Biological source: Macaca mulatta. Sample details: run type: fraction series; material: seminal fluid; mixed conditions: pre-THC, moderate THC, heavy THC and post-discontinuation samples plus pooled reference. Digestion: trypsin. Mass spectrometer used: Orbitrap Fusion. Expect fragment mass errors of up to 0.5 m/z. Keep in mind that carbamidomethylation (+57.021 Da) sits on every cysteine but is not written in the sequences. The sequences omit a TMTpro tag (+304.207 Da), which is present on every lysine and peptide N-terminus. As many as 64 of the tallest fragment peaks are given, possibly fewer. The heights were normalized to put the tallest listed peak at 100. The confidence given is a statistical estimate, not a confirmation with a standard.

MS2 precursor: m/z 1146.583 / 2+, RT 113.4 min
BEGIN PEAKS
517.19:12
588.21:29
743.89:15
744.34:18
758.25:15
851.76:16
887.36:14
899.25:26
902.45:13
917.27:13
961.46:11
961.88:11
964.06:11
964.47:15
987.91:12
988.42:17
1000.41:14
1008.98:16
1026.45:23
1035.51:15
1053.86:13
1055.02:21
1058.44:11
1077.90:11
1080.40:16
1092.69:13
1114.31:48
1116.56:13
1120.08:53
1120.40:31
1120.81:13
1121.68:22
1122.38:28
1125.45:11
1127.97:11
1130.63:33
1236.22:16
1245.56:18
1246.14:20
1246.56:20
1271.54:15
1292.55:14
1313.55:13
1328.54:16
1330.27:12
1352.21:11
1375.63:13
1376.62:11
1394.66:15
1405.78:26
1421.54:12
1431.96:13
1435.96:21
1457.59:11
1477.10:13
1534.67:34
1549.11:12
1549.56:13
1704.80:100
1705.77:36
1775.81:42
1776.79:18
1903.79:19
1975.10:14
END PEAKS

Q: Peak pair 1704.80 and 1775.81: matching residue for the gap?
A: The match is alanine (A): gap 71.01, residue mass 71.04.

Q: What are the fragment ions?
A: y5 517.19 | y6 588.21 | y8 758.25 | y9 887.36 | y10 1000.41 | y13 1328.54 | b6 964.47 | b7 1035.51 | b9 1292.55 | b10 1405.78 | b11 1534.67 | b13 1704.80 | b14 1775.81 | b15 1903.79 | b13 isotope 1705.77 | b14 isotope 1776.79

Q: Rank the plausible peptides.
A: {"TSTEQLAQELEGLAQAQGN": 0.99}

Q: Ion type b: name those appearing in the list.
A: b6, b7, b9, b10, b11, b13, b14 and b15.

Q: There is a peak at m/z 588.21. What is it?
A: m/z 588.21: y6, the last 6 residues (AQAQGN), charge 1+.